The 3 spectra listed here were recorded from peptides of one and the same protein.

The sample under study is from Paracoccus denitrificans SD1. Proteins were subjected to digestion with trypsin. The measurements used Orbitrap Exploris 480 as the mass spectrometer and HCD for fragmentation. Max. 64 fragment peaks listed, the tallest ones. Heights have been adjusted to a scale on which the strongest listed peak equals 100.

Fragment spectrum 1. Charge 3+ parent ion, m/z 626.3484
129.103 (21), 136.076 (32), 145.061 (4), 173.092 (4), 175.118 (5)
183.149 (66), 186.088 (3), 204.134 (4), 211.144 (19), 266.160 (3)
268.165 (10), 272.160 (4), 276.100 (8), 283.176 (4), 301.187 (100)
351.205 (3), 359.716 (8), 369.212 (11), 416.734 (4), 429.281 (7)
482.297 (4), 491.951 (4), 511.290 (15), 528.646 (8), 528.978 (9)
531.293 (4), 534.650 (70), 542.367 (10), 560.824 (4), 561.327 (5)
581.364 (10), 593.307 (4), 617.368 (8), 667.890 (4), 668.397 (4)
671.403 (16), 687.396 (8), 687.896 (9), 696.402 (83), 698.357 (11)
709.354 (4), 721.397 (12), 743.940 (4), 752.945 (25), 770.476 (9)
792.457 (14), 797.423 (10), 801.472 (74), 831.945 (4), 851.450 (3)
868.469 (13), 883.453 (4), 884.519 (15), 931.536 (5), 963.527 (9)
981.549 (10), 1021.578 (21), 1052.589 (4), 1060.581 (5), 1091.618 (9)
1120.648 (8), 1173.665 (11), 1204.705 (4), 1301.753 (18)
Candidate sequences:
1. SGMPIGTIVHNVELKPGK (prob. 99%)
Peak identities: 204.13 y2 | 301.19 y3 | 429.28 y4 | 542.37 y5 | 671.40 y6 | 770.48 y7 | 884.52 y8 | 1021.58 y9 | 511.29 y9 2+ | 1120.65 y10 | 560.82 y10 2+ | 617.37 y11 2+ | 667.89 y12 2+ | 696.40 y13 2+ | 752.95 y14 2+ | 801.47 y15 2+ | 534.65 y15 3+ | 145.06 b2 | 276.10 b3 | 129.10 y1-H2O | 283.18 y3-H2O | 687.40 y13-H2O 2+ | 687.90 y13-NH3 2+ | 743.94 y14-H2O 2+ | 792.46 y15-H2O 2+ | 183.15 PI-CO internal | 211.14 PI internal | 268.17 PIG internal | 272.16 IGT internal | 369.21 PIGT internal | 482.30 PIGTI internal | 581.36 PIGTIV internal | 561.33 y10 2+ 13C | 668.40 y12 2+ 13C

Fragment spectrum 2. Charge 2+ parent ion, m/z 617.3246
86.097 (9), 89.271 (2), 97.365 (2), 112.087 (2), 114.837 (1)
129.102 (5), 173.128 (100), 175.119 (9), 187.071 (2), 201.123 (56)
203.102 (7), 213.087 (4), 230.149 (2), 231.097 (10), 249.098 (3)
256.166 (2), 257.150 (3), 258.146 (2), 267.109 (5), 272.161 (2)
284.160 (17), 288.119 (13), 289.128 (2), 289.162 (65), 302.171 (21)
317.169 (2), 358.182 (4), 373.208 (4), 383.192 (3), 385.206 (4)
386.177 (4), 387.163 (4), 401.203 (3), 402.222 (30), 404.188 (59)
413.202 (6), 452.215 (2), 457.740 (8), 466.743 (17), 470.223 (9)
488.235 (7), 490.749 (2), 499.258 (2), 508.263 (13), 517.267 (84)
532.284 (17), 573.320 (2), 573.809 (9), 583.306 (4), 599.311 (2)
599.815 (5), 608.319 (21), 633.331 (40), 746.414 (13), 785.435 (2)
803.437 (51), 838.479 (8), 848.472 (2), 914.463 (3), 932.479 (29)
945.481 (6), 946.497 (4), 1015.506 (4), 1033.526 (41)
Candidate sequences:
1. SLTEGLTKN[Deamidated]GGR (prob. 99%)
Peak identities: 175.12 y1 | 289.16 y3 | 404.19 y4 | 532.28 y5 | 633.33 y6 | 317.17 y6 2+ | 746.41 y7 | 803.44 y8 | 402.22 y8 2+ | 932.48 y9 | 466.74 y9 2+ | 1033.53 y10 | 517.27 y10 2+ | 573.81 y11 2+ | 201.12 b2 | 302.17 b3 | 488.24 b5 | 945.48 b9 | 386.18 y4-H2O | 387.16 y4-NH3 | 914.46 y9-H2O | 457.74 y9-H2O 2+ | 508.26 y10-H2O 2+ | 284.16 b3-H2O | 413.20 b4-H2O | 470.22 b5-H2O | 583.31 b6-H2O | 173.13 a2 | 608.32 precursor-H2O 2+ | 187.07 EG internal | 203.10 TE-CO internal | 213.09 TE-H2O internal | 230.15 TK internal | 231.10 TE internal | 272.16 GLT internal | 288.12 TEG internal | 401.20 LTEG internal | 86.10 imm(L/I) | 112.09 imm(R-NH3)

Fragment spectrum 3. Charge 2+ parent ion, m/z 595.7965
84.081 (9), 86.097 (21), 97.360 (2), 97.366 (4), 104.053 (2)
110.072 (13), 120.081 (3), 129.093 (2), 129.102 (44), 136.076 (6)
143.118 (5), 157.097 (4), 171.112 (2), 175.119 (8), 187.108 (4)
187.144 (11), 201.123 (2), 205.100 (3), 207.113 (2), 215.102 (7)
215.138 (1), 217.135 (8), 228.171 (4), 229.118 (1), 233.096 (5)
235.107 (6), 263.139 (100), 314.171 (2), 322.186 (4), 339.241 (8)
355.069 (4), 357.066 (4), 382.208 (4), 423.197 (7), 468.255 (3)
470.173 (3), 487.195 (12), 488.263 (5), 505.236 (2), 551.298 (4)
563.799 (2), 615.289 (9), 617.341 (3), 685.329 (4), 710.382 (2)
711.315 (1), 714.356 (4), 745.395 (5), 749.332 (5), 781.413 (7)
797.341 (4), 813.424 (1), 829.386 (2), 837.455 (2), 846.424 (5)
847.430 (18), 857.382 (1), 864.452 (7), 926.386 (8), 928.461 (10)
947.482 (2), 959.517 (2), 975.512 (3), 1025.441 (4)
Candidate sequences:
1. VDVKPGNAM[Oxidation]PF (prob. 99%)
Peak identities: 263.14 y2 | 749.33 y7 | 215.10 b2 | 314.17 b3 | 710.38 b7 | 781.41 b8 | 928.46 b9 | 685.33 y7-CH4SO | 813.42 y8-CH4SO | 382.21 b8-H2O 2+ | 864.45 b9-CH4SO | 187.11 a2 | 563.80 precursor-CH4SO 2+ | 487.20 PGNAM[Oxidation] internal | 84.08 imm(K-NH3) | 104.05 imm(M) | 120.08 imm(F)

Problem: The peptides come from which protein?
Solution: Large ribosomal subunit protein uL2 (rplB, A1B030).

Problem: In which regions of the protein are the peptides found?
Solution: SLTEGLTKNGGR (32-43), VDVKPGNAMPF (122-132), SGMPIGTIVHNVELKPGK (133-150).

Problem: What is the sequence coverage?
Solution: 41 of its 279 residues (15%).